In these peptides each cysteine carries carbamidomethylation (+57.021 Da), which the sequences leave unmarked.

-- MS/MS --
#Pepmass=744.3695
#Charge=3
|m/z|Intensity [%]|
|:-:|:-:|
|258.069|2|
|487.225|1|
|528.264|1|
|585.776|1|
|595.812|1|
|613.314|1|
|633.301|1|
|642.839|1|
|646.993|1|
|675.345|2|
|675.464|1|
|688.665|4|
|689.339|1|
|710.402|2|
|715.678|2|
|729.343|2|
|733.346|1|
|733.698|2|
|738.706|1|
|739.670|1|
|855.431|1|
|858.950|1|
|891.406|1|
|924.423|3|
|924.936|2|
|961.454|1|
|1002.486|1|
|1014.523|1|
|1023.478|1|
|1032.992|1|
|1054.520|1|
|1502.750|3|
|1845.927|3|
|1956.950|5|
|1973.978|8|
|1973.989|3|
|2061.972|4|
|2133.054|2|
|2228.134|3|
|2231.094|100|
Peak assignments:
613.314: y5
738.706: prec-NH3 3+
855.431: y7
858.950: y13 2+
1502.750: y12
1845.927: y14
1956.950: y15-NH3
1973.978: y15
2231.094: prec
Ranking:
* AWQEK[+86.0368]NHPWLELSDVHR - 40%
Precursor neutral mass: 2230.087 Da

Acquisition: Taxonomy: Mus musculus. The sample: material: kidney. The digesting enzyme was trypsin. What were the spectra measured on? timsTOF Pro. The peak lists were processed by MaxQuant, which moves fragments of known charge to their 1+ m/z.